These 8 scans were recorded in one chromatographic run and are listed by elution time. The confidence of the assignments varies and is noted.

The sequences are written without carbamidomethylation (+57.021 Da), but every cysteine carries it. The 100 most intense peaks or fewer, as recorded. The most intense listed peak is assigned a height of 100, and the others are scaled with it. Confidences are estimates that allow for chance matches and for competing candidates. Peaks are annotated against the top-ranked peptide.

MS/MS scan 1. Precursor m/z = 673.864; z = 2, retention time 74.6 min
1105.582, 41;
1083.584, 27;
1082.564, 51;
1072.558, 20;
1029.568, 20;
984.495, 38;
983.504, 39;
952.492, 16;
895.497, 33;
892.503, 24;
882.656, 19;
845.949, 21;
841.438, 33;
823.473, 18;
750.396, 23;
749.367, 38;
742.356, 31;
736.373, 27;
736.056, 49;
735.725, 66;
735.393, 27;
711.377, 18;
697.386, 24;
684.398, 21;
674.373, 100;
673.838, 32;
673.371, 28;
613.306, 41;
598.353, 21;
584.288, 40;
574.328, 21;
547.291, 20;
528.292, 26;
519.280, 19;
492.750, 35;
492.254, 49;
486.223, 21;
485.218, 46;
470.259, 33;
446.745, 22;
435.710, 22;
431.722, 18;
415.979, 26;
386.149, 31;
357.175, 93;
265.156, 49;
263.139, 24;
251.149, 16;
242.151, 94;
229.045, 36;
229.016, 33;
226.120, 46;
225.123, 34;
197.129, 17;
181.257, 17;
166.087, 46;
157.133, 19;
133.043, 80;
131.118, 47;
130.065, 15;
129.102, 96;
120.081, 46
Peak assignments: y1-H2O 129.102 | b2-NH3 225.123 | b2 242.151 | b3 357.175 | b4 470.259 | b5 598.353 | y6 749.367 | y9 1105.582
Rank 1: LQDIKEKETDK
Match confidence: very likely
Chemical formula: C57H99N15O22 | Theoretical neutral mass: 1345.7089 Da | Organism: Homo sapiens

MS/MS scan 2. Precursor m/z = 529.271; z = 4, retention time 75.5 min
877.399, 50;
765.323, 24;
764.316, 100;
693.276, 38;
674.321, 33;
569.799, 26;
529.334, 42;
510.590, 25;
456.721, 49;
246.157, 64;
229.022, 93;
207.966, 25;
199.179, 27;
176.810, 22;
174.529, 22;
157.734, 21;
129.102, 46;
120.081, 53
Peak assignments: imm(F) 120.081 | y2 246.157 | y9(2+) 456.721 | y11(2+) 569.799 | y7 674.321 | b5 693.276 | b6 764.316 | b6 iso1 765.323 | b7 877.399
Rank 1: NRFDCAIVLLTHGANADAR
Match confidence: very likely
Chemical formula: C89H144N30O28S | Theoretical neutral mass: 2113.0487 Da | Organism: Homo sapiens

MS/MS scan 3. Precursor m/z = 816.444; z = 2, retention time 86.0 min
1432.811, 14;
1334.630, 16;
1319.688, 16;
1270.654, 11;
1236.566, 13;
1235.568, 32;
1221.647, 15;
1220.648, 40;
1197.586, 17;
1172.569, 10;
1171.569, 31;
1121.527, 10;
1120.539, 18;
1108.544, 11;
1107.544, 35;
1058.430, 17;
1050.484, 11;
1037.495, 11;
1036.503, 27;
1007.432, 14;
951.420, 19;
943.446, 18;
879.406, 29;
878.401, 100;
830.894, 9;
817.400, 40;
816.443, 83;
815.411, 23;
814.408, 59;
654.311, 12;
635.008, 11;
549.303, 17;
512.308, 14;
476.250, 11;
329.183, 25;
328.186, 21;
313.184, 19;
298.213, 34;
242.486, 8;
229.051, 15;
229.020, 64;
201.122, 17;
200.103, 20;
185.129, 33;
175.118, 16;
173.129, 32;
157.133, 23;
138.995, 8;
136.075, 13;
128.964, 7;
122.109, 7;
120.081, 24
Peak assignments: y1 175.118 | b2 200.103 | b3 313.184 | precursor(2+) 816.443 | y9 1036.503 | y10 1107.544 | y10 iso1 1108.544 | y11 1220.648 | y11 iso1 1221.647 | y12 1319.688 | y13 1432.811
Rank 1: AQLVLAACESLLTSR
Match confidence: very likely
Chemical formula: C69H122N20O23S | Theoretical neutral mass: 1630.8712 Da | Organism: Homo sapiens
Looks chimeric with: AILVDLEPGTM(ox)DSVR/2 at m/z 816.42, with b2 185.129 | b3 298.213 | b5 512.308 | y8 878.401 | y12 1334.630

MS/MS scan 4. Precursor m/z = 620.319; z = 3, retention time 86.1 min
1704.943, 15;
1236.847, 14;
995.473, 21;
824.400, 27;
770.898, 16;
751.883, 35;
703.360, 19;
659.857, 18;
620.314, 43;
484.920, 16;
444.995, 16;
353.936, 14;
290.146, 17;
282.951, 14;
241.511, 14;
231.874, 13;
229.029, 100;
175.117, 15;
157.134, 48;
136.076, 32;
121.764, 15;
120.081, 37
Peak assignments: a2 157.134 | y1 175.117 | y2 290.146 | precursor(3+) 620.314 | y11(2+) 659.857 | y12(2+) 703.360 | y13(2+) 751.883 | y8 995.473
Rank 1: AIGDPSPLIHWVAPDDR
Match confidence: very likely
Chemical formula: C84H127N23O25 | Theoretical neutral mass: 1857.9373 Da | Organism: Homo sapiens

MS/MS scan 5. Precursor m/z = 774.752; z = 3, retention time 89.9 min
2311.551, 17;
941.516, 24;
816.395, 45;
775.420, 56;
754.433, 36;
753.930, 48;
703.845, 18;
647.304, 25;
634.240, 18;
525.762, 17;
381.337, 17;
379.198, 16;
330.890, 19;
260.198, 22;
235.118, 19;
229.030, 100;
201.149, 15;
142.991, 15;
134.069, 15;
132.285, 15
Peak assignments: y2 260.198 | b9(2+) 525.762 | b11(2+) 647.304 | b12(2+) 703.845 | y13(2+) 753.930 | y13(2+) iso1 754.433 | b7 816.395
Rank 1: LDVNKMDPHENILLSTLEIK
Match confidence: very likely
Chemical formula: C102H172N26O33S | Theoretical neutral mass: 2321.2301 Da | Organism: Homo sapiens

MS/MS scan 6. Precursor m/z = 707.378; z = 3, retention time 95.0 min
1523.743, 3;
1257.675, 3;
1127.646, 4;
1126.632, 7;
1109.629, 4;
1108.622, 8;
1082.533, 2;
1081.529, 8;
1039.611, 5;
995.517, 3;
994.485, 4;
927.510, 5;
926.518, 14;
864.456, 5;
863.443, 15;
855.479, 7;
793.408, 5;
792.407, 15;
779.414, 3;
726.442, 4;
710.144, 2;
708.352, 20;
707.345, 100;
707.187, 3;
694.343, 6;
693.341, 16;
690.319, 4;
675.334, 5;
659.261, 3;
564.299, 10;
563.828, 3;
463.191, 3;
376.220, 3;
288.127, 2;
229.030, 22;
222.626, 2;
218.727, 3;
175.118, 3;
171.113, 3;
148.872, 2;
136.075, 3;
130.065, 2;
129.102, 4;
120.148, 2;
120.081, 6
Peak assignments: y1-H2O 129.102 | AV internal 171.113 | y4 376.220 | b10(2+) 563.828 | y6 564.299 | y7-H2O 675.334 | y7 693.341 | y7 iso1 694.343 | b6 726.442 | y8 792.407 | y8 iso1 793.408 | b7 855.479 | y9 863.443 | b8 926.518 | y10 994.485 | b9 1039.611 | y11 1081.529 | y11 iso1 1082.533 | b10-H2O 1108.622 | b10-H2O iso1 1109.629 | b10 1126.632 | b11 1257.675
Rank 1: KELLELEALSMAVESTGTAK
Match confidence: near certain
Chemical formula: C91H158N22O33S | Theoretical neutral mass: 2119.1082 Da | Organism: Homo sapiens

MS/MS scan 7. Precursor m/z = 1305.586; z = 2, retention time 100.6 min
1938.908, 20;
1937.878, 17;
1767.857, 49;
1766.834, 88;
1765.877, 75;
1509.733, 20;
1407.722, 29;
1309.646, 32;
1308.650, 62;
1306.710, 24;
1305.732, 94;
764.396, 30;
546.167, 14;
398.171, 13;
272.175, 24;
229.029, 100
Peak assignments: a2 272.175 | y6 764.396 | y11 1308.650 | y11 iso1 1309.646 | y12 1407.722 | y15 1765.877 | y17 1937.878
Rank 1: WIDEEGDPCTVSSQLELEEAFR
Match confidence: toss-up

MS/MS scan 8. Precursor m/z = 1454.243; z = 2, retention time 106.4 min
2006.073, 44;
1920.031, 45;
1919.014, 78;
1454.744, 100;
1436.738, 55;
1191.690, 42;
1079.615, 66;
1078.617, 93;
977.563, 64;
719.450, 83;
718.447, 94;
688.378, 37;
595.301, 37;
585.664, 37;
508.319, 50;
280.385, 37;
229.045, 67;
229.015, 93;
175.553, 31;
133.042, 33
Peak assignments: imm(C(cam)) 133.042 | y4 508.319 | b6 688.378 | y6 718.447 | y6 iso1 719.450 | y9 977.563 | y10 1078.617 | y10 iso1 1079.615 | y11 1191.690
Rank 1: LLCSITGGTSPAQWEDITGTTPLTFIK
Match confidence: toss-up

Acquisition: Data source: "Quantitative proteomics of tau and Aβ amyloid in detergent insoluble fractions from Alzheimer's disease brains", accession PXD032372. The sample under study is from Homo sapiens. Conditions of this sample: material: frontal cortex; clinical group: Alzheimer's disease. The protein sample was treated with trypsin for digestion. Recorded with HCD fragmentation (instrument: Orbitrap Eclipse).